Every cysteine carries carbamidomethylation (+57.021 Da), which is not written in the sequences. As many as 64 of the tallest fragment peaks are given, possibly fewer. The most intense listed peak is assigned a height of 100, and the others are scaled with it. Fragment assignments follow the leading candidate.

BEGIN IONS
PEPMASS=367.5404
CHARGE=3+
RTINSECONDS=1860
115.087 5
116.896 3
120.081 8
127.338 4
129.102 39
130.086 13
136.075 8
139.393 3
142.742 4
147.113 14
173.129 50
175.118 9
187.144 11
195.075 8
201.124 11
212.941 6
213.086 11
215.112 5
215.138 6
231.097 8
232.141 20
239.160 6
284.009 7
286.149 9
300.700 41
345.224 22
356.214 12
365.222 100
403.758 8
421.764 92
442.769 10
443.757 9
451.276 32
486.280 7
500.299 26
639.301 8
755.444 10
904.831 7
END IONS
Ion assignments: 175.12 is y1 | 232.14 is y2 | 345.22 is y3 | 300.70 is y5++ | 365.22 is y6++ | 421.76 is y7++ | 486.28 is y8++ | 215.11 is y2-NH3 | 356.21 is y6-H2O++ | 639.30 is b5-H2O | 231.10 is a2 | 286.15 is internal ER
Putative IDs:
#1 EEIERVIGR	0.99
Share of listed intensity explained: 51%
Precursor neutral mass: 1099.599 Da
Order not shown by the fragments: R5-V6

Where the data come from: The sample comes from Homo sapiens. Fragmentation: HCD.